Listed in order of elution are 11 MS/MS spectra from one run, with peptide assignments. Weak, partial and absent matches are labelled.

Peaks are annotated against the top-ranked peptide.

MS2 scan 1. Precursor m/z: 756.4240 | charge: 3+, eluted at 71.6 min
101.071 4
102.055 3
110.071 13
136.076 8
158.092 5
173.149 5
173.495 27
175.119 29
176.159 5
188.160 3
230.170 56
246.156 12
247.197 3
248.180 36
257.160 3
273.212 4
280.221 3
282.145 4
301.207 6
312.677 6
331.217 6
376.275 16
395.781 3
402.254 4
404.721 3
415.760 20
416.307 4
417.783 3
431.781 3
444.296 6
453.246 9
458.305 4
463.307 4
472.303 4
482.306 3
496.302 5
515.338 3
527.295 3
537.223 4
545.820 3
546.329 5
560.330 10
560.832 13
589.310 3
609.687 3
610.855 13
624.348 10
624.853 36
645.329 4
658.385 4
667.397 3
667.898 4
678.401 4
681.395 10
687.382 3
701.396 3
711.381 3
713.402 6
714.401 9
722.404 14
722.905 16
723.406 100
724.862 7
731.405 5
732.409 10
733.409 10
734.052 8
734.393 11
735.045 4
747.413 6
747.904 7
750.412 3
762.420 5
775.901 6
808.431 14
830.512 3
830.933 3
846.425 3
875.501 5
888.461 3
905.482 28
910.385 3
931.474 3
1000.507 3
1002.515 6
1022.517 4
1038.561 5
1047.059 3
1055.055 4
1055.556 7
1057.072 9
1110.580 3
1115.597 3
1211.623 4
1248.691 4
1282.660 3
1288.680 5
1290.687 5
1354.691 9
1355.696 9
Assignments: {"imm(Q)": 101.071, "imm(E)": 102.055, "y1-NH3+": 158.092, "y1+": 175.119, "intact tag": 230.170, "int PPS": 282.145, "y6++": 312.677, "y8++": 404.721, "b3++": 431.781, "y9++": 453.246, "b4++": 496.302, "y5+": 527.295, "b5++": 560.330, "b5++ isotope": 560.832, "y6+": 624.348, "b6++": 624.853, "b7++": 681.395, "y7+": 711.381, "p-NH3+++": 750.412, "y8+": 808.431, "y9-NH3+": 888.461, "y9+": 905.482, "b6+": 1248.691}
Peptide: (tmt)-K(tmt)FQEQELPPSPPSAPR as its M+1 isotope (confident, 99%)
Theoretical neutral mass: 2265.2523 Da
Bond coverage: 10 of 15
Species: Sus scrofa
Measured neutral mass: 2266.250 Da (M+1 peak)
Order not fixed by the main ion series: K1-Q3, P12-P15

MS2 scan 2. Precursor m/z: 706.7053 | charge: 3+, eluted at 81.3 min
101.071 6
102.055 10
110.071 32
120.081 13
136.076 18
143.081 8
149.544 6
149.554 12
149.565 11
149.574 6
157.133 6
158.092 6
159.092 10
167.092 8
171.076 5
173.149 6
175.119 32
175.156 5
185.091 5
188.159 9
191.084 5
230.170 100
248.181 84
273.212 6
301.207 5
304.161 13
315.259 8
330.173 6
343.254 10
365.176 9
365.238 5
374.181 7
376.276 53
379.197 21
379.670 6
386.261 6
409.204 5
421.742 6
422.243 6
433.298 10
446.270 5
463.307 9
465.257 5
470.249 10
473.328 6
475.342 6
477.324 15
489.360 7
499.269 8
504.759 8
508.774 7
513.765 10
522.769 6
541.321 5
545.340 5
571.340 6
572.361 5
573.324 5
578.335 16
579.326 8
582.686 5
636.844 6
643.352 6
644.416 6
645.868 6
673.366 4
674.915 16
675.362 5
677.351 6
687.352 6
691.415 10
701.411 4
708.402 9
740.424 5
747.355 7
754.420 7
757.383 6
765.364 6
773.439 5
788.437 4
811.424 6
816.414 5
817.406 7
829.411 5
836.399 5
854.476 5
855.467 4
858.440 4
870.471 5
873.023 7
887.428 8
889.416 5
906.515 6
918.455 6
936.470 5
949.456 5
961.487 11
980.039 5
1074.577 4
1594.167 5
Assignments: {"imm(Q)": 101.071, "imm(H)": 110.071, "y1-NH3+": 158.092, "y1+": 175.119, "intact tag": 230.170, "b4++": 379.197, "y4+": 446.270, "b6-H2O++": 470.249, "b7-H2O++": 513.765, "b7++": 522.769, "y5+": 545.340, "b4+": 757.383, "b5+": 870.471, "y9+": 961.487, "y10+": 1074.577}
Peptide: (tmt)-MTTH(cam)LSSLGAQC(cam)VIASR (leaning, 70%)
Measured neutral mass: 2117.094 Da

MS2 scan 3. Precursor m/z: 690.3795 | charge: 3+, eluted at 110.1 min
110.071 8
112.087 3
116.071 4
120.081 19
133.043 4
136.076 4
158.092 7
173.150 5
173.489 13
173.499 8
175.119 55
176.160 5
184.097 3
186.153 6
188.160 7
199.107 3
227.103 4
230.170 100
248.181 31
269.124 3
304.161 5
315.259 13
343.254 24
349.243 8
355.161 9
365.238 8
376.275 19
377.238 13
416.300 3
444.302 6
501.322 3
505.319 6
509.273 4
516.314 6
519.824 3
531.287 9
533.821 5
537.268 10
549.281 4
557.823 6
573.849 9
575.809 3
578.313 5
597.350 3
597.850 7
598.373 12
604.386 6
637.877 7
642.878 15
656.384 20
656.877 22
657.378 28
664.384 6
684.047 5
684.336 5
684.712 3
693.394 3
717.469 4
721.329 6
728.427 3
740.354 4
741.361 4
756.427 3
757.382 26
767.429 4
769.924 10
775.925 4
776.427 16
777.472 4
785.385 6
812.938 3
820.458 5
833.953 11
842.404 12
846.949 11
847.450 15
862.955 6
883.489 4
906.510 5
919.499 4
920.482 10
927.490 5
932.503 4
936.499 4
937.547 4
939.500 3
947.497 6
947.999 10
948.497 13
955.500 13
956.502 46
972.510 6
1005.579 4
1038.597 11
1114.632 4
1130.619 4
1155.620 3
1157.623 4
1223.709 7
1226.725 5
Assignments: {"imm(R-NH3)": 112.087, "imm(F)": 120.081, "imm(C(cam))": 133.043, "y1-NH3+": 158.092, "y1+": 175.119, "intact tag": 230.170, "y2+": 304.161, "a1+": 349.243, "int PEQ": 355.161, "b1+": 377.238, "a2+": 509.273, "y4+": 531.287, "b2+": 537.268, "y7++": 557.823, "y9++": 642.878, "b7++": 656.877, "b7++ isotope": 657.378, "b3+": 684.336, "y10++": 693.394, "y6-NH3+": 740.354, "y6+": 757.382, "b9++": 769.924, "b4+": 785.385, "b10++": 833.953, "b5+": 842.404, "y12++": 846.949, "y12++ isotope": 847.450, "b11++": 883.489, "b12-NH3++": 939.500, "y7+": 1114.632}
Peptide: (tmt)-FC(cam)FTGIK(tmt)PEQVER (confident, 99%)
Theoretical neutral mass: 2068.1181 Da
Bond coverage: 11 of 12
Measured neutral mass: 2068.117 Da
Order not fixed by the main ion series: P8-E9

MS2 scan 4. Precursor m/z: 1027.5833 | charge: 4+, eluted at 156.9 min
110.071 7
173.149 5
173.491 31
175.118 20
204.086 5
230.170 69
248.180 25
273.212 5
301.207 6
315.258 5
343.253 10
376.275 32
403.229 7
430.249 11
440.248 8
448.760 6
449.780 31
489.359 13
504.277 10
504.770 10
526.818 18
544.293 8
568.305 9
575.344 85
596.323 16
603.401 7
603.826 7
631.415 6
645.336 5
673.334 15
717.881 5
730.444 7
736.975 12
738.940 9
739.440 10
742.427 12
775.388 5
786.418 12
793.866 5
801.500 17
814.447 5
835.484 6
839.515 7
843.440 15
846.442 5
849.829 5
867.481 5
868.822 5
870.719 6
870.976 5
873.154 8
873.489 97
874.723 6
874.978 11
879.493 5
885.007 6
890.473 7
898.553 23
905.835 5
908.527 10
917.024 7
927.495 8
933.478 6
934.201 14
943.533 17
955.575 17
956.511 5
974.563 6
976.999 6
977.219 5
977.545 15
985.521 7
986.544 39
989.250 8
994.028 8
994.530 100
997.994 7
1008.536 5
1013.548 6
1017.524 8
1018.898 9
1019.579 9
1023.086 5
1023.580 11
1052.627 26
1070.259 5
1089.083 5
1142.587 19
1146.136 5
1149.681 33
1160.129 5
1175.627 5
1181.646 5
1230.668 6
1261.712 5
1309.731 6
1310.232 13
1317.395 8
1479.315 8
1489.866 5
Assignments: {"intact tag": 230.170, "a1+": 273.212, "b1+": 301.207, "y1+": 376.275, "b2+": 430.249, "y6++": 449.780, "y2+": 489.359, "y8++": 526.818, "b3+": 544.293, "y9++": 575.344, "y3+": 603.401, "a4+": 645.336, "b4+": 673.334, "b5+": 786.418, "y5+": 801.500, "int PVVAK(tmt)D": 839.515, "b6+": 843.440, "b21+++": 873.489, "b15++": 890.473, "y6+": 898.553, "b22+++": 905.835, "b23+++": 943.533, "y7+": 955.575, "b24+++": 986.544, "b8+": 1013.548, "b25+++": 1018.898, "y8+": 1052.627, "b27+++": 1070.259, "b9+": 1142.587, "y9+": 1149.681, "b21++": 1309.731, "b21++ isotope": 1310.232, "b24++": 1479.315}
Peptide: (tmt)-AENEIGIGEPSLPSRPVVAK(tmt)DPIEPPGPPTNLK(tmt) as its M+1 isotope (confident, 99%)
Theoretical neutral mass: 4105.3032 Da
Bond coverage: 20 of 32
Measured neutral mass: 4106.304 Da (M+1 peak)
Order not fixed by the main ion series: I7-G8, P10-R15, P16-D21, P29-T30

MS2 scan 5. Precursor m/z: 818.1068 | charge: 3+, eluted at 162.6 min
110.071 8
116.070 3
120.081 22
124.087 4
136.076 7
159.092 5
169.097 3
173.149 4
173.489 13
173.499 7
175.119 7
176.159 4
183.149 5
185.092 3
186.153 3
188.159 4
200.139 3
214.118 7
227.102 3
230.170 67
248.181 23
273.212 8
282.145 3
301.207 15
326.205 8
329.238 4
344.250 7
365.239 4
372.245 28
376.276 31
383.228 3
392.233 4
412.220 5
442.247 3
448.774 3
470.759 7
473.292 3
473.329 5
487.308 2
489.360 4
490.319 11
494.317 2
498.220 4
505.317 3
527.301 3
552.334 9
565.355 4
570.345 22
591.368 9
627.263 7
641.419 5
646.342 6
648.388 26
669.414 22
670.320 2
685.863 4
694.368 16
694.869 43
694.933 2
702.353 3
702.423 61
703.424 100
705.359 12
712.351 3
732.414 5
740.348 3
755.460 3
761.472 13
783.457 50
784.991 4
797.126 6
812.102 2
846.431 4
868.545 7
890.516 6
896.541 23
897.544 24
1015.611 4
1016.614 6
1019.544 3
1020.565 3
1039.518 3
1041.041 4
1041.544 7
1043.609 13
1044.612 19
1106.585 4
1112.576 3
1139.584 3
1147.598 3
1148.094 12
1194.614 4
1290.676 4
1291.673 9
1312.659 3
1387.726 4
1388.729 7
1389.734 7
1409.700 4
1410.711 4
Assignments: {"imm(F)": 120.081, "intact tag": 230.170, "a1+": 273.212, "int PPS": 282.145, "b1+": 301.207, "a2+": 344.250, "b2+": 372.245, "y1+": 376.276, "int PTVN": 412.220, "y2-NH3+": 473.292, "y2+": 490.319, "b4-H2O+": 552.334, "b4+": 570.345, "y3+": 591.368, "a5+": 641.419, "y4+": 648.388, "b5+": 669.414, "y17+++": 694.368, "y11++": 705.359, "a6+": 755.460, "y5+": 761.472, "b6+": 783.457, "p-H2O+++": 812.102, "a7+": 868.545, "y6+": 890.516, "b7+": 896.541, "b7+ isotope": 897.544, "a8+": 1015.611, "y17++": 1041.041, "y7+": 1041.544, "b8+": 1043.609, "y10+": 1312.659, "y11+": 1409.700, "y11+ isotope": 1410.711}
Peptide: (tmt)-AAPTVNLFPPSSEELGTNK(tmt) with a sodium ion in place of a proton (+21.982 Da) (unlocalised) (fairly confident, 90%)
Measured neutral mass: 2451.299 Da

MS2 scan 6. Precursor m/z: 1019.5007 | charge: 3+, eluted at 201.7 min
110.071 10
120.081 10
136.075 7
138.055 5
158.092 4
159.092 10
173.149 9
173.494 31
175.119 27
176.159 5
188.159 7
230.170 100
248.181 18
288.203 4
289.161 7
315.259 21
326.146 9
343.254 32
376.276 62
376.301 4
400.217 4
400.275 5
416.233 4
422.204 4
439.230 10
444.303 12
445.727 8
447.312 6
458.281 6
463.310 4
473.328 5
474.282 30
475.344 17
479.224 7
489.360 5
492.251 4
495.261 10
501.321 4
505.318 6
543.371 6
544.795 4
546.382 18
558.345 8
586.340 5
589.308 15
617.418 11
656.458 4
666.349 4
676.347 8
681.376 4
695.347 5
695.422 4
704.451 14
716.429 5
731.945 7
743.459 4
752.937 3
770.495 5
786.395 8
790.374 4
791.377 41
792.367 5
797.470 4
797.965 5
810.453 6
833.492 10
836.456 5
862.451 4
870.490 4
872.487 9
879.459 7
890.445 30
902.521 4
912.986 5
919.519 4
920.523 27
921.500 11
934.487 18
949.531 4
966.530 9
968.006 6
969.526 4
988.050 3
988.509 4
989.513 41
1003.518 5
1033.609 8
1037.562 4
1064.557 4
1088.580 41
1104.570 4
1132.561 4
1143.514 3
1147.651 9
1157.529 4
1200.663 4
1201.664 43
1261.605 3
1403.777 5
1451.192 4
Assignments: {"imm(F)": 120.081, "imm(Y)": 136.075, "y1-NH3+": 158.092, "y1+": 175.119, "intact tag": 230.170, "y2+": 289.161, "a1+": 315.259, "b1+": 343.254, "b2+": 444.303, "y8++": 479.224, "b3+": 543.371, "b4+": 656.458, "b8++": 695.422, "b9++": 752.937, "b5+": 770.495, "b10++": 810.453, "b13++": 968.006}
Peptide: (tmt)-LTVLNMMK(tmt)DDEGEYTFYAGENR as its M+2 isotope (leaning, 75%)
Measured neutral mass: 3055.480 Da (M+2 peak)

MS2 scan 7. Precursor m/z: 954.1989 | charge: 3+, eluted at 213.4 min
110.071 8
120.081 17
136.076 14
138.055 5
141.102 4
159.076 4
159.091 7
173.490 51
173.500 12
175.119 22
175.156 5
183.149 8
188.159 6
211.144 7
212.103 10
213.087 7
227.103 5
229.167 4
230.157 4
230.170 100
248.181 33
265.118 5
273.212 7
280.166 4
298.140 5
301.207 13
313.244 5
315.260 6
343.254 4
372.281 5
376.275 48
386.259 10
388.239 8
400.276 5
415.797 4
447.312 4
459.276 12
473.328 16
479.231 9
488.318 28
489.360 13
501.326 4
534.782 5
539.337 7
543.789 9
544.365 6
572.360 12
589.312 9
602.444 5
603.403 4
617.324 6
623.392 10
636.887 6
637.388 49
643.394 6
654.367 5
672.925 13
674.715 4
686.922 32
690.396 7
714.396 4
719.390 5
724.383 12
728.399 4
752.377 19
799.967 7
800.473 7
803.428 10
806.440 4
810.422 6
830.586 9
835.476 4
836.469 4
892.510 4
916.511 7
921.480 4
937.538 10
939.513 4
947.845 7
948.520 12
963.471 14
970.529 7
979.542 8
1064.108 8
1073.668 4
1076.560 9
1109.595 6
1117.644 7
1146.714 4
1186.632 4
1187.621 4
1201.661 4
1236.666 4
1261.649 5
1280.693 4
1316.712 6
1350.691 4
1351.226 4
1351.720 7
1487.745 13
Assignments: {"imm(W)": 159.091, "y1+": 175.119, "intact tag": 230.170, "a1+": 273.212, "int PEA": 298.140, "b1+": 301.207, "b2+": 388.239, "b3+": 459.276, "y4+": 488.318, "a4+": 544.365, "b4+": 572.360, "b8++": 637.388, "b5+": 643.394, "b9++": 686.922, "b11++": 799.967, "b11++ isotope": 800.473, "b6+": 803.428, "b13++": 892.510, "b7+": 916.511, "b15-H2O++": 970.529, "b15++": 979.542, "b18++": 1186.632, "y20++": 1236.666, "y11+": 1261.649, "y13+": 1487.745}
Peptide: (tmt)-ASALAC(cam)LK(tmt)VPEANSSWLDTVIR as its M+1 isotope (confident, 99%)
Theoretical neutral mass: 2858.5730 Da
Bond coverage: 14 of 21
Measured neutral mass: 2859.575 Da (M+1 peak)
Order not fixed by the main ion series: P10-E11, A12-N13, W16-D18, T19-I21

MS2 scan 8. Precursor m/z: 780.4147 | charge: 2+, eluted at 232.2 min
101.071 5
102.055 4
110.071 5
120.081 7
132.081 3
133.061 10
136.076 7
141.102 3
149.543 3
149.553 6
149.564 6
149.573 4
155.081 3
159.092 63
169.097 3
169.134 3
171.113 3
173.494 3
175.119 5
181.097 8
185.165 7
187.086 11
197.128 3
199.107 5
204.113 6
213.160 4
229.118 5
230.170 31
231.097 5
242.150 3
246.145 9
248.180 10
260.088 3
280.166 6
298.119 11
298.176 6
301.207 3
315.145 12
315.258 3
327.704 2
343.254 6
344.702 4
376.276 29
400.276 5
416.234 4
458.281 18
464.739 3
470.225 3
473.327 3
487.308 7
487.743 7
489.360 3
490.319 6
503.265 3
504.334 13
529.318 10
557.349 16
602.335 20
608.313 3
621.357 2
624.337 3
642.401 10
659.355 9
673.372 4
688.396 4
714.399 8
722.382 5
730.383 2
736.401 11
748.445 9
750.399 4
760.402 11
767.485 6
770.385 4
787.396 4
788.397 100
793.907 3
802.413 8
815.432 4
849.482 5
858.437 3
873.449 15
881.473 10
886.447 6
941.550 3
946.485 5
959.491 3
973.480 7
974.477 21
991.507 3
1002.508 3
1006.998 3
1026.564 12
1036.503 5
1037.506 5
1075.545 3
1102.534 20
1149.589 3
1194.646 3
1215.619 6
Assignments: {"imm(Q)": 101.071, "imm(E)": 102.055, "y1+": 133.061, "imm(W)": 159.092, "y2-NH3+": 229.118, "intact tag": 230.170, "y2+": 246.145, "int SDG": 260.088, "b2+": 400.276, "b3+": 487.308, "b4+": 602.335, "b5+": 659.355, "a6+": 760.402, "b6-H2O+": 770.385, "b6+": 788.397, "a7+": 946.485, "b7+": 974.477, "b8+": 1102.534, "b9+": 1215.619}
Peptide: (tmt)-GLSDGEWQLVLN (confident, 99%)
Theoretical neutral mass: 1558.8194 Da
Bond coverage: 10 of 11
Measured neutral mass: 1558.815 Da
Order not fixed by the main ion series: G1-L2

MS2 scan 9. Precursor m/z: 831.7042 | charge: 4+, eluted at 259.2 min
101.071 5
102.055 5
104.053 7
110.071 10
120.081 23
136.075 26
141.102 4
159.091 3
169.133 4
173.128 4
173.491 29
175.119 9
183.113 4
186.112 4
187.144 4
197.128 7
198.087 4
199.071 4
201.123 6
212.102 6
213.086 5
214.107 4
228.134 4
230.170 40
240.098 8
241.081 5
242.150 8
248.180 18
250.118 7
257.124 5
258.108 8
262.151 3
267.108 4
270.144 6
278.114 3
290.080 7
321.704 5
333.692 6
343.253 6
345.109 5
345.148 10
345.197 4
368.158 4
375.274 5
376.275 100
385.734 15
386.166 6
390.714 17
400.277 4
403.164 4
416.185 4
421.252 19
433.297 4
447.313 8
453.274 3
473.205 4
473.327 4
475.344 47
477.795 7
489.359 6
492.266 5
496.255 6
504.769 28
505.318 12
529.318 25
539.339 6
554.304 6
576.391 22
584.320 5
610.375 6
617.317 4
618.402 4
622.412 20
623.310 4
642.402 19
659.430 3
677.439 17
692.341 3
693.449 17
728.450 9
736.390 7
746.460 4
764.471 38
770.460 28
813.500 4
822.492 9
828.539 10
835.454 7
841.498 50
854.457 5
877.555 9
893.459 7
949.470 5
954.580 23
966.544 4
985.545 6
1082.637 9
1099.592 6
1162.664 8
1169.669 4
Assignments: {"imm(Q)": 101.071, "imm(E)": 102.055, "imm(Y)": 136.075, "int SL-CO": 173.128, "int SL-H2O": 183.113, "int SL": 201.123, "int LN": 228.134, "intact tag": 230.170, "int QE-H2O": 240.098, "int LQ": 242.150, "int NY-CO": 250.118, "int QQ": 257.124, "int QE": 258.108, "int NY": 278.114, "b1+": 343.253, "int QEQ-H2O": 368.158, "y1+": 376.275, "int QEQ": 386.166, "b2+": 400.277, "y2+": 475.344, "b3+": 529.318, "y3+": 576.391, "b4+": 642.402, "y4-H2O+": 659.430, "y4+": 677.439, "y5-H2O+": 746.460, "y5+": 764.471, "b5+": 770.460, "a6+": 813.500, "b6+": 841.498, "y6+": 877.555, "b7+": 954.580, "b8+": 1082.637, "b9+": 1169.669}
Peptide: (tmt)-LGELQALQSSLQEQQN(deam)GLNYLSTTVK(tmt) as its M+2 isotope (leaning, 65%); alternatively (tmt)-LGELQALQSSLQEQQNGLN(deam)YLSTTVK(tmt) as its M+2 isotope (doubtful, 15%)
Measured neutral mass: 3322.788 Da (M+2 peak)

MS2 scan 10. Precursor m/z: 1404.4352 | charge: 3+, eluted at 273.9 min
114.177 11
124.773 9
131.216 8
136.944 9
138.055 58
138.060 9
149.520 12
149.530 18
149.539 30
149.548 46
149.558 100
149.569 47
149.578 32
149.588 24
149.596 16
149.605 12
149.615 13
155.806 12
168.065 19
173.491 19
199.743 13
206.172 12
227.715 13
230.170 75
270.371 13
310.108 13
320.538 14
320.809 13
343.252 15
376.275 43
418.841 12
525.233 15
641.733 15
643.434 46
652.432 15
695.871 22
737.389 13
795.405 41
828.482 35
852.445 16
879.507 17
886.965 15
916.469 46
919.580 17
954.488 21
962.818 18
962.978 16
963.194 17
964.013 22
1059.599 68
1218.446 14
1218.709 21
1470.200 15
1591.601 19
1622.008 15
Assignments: {"intact tag": 230.170, "y1+": 376.275, "y4+": 643.434, "b10++": 795.405, "y14++": 828.482, "b12++": 916.469, "y6+": 919.580, "b13-H2O++": 964.013}
Peptide: (tmt)-K(tmt)LDDQSEDEALELEGPLITPGPGTDVLYIGPLK(tmt) as its M+1 isotope (tentative, 60%)
Measured neutral mass: 4210.284 Da (M+1 peak)

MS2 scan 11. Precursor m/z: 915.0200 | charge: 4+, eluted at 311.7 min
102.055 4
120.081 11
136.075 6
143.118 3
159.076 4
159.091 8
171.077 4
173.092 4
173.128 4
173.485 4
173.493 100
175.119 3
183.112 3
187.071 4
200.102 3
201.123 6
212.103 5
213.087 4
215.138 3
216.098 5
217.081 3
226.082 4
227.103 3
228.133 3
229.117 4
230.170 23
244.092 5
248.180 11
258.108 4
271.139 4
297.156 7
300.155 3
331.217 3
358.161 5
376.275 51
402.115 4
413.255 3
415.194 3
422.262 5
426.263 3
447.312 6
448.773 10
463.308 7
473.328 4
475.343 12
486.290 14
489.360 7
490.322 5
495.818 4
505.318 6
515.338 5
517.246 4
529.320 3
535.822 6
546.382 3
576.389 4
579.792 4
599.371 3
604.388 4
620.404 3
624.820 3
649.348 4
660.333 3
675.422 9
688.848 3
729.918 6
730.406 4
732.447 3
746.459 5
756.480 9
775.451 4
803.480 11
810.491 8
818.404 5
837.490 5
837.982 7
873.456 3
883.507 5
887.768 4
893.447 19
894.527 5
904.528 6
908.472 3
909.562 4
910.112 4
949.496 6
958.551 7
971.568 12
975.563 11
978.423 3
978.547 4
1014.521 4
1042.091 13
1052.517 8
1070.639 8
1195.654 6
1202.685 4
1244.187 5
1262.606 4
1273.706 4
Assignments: {"imm(E)": 102.055, "imm(F)": 120.081, "imm(Y)": 136.075, "intact tag": 230.170, "y1+": 376.275, "y2+": 505.318, "b3+": 515.338, "b5+": 756.480, "b8+": 971.568, "y14++": 1042.091, "b9+": 1070.639, "y18++": 1244.187}
Peptide: (tmt)-ITALQSAGVVVSMSPAQLGTTIYK(tmt)EFEK(tmt) as its M+1 isotope (fairly confident, 90%)
Theoretical neutral mass: 3655.0515 Da
Bond coverage: 8 of 27
Species: Sus scrofa
Measured neutral mass: 3656.051 Da (M+1 peak)
Order not fixed by the main ion series: I1-A3, L4-Q5, S6-G8, V11-S14, P15-F26

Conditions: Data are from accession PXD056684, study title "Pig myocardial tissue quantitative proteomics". The sample was prepared from Sus scrofa domesticus. Protease: trypsin. The instrument was Orbitrap Fusion, and the fragmentation method was HCD.